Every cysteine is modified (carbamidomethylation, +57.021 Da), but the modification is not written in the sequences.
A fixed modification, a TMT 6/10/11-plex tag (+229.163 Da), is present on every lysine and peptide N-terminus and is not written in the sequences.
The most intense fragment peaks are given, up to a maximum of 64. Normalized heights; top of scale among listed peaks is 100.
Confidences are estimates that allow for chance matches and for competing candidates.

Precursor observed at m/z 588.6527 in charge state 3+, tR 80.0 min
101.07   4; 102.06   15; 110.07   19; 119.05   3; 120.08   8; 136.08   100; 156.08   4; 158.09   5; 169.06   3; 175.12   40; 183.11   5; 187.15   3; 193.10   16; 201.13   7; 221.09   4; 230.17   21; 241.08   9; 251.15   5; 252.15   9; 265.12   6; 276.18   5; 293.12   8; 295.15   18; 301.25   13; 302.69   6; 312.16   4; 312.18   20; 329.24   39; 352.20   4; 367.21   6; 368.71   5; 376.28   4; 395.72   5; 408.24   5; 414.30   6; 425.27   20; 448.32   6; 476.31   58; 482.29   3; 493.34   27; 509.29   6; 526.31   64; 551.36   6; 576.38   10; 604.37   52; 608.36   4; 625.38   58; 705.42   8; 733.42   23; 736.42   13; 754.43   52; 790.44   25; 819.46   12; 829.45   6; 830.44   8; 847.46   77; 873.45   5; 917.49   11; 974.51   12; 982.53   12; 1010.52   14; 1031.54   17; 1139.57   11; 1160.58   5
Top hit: VFQEGGYEVTLHR
Chance of being right: 99%
Runners-up: -
Modifications: only the fixed ones; Formula: C77[13C]4H123N20[15N]O23; Precursor error: +8.9 ppm; Cleavages seen: 12 of 12; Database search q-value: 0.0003; From protein: Diacylglycerol kinase catalytic region (Dhaf_2392, B8FTI7); Residues: 29-41; Species: Desulfitobacterium hafniense; Observed mass: 1762.936 Da; Order taken from the database: none
Fragment ions:
101.07	Imm-Q
102.06	Imm-E
110.07	Imm-H
120.08	Imm-F
136.08	Imm-Y
158.09	y1-NH3
175.12	y1
183.11	internal-VT-H2O
193.10	internal-GY-CO
201.13	internal-VT
221.09	internal-GY
230.17	cleaved tag
251.15	internal-LH
265.12	internal-YE-CO
293.12	internal-YE
295.15	y2-NH3
301.25	a1
312.18	y2
329.24	b1
352.20	internal-TLH
368.71	y6-H2O(2+)
408.24	y3-NH3
425.27	y3
448.32	a2
476.31	b2
509.29	y4-NH3
526.31	y4
576.38	a3
604.37	b3
608.36	y5-NH3
625.38	y5
705.42	a4
733.42	b4
736.42	y6-H2O
754.43	y6
790.44	b5
819.46	a6
829.45	b6-H2O
830.44	b6-NH3
847.46	b6
917.49	y7
974.51	y8
982.53	a7
1010.52	b7
1031.54	y9
1139.57	b8
1160.58	y10

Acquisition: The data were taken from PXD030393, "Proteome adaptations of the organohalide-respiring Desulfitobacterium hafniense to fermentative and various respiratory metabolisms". Species sampled: Desulfitobacterium hafniense DCB-2. Conditions of this sample: strain: DCB-2; material: cells; extract: OFF-Gel peptide fraction; fraction: 05. Digestion protease: trypsin. The mass spectrometer used was Orbitrap Fusion Lumos, with HCD as the fragmentation method.